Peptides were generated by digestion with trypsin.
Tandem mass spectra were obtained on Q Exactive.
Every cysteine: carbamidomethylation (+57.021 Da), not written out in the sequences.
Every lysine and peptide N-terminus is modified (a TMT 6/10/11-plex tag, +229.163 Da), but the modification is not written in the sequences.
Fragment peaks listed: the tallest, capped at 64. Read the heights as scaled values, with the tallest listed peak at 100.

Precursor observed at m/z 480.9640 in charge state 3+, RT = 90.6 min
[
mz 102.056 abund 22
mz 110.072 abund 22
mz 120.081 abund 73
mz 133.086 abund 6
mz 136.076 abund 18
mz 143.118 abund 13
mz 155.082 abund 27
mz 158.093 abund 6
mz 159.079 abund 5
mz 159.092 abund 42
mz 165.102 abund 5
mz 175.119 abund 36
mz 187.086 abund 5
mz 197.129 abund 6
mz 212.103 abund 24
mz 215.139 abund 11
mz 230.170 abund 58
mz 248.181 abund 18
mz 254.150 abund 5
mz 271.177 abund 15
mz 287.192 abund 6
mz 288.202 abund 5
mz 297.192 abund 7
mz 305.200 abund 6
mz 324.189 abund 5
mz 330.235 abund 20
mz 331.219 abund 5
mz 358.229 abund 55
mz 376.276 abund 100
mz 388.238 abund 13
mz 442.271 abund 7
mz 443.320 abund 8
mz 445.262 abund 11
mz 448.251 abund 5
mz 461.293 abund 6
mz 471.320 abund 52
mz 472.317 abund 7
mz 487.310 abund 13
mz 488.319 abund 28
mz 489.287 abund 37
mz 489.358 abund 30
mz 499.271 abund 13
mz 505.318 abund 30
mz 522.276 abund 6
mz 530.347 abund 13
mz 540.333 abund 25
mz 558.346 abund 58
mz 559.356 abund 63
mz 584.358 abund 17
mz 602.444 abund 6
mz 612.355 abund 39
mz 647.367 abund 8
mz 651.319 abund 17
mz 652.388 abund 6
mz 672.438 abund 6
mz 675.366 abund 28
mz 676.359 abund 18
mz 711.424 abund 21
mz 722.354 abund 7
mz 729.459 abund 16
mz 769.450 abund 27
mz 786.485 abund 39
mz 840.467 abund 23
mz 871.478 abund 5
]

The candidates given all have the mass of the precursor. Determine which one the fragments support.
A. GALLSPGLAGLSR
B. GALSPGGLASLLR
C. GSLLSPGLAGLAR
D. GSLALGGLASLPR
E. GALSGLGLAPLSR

Option: B; peptide: GALSPGGLASLLR. Ion types: b and y; matched: 4 for A, 12 for B, 3 for C, 5 for D and 6 for E.

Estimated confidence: secure, 99%
Fragment matches:
y1-NH3: 158.093
y1: 175.119
internal PGG: 212.103
whole tag: 230.170
y2-NH3: 271.177
b1: 287.192
y2: 288.202
a2: 330.235
b2: 358.229
y9 2+: 442.271
a3: 443.320
y4: 488.319
a4: 530.347
b4-H2O: 540.333
b4: 558.346
y5: 559.356
y6: 672.438
y7: 729.459
b7: 769.450
y8: 786.485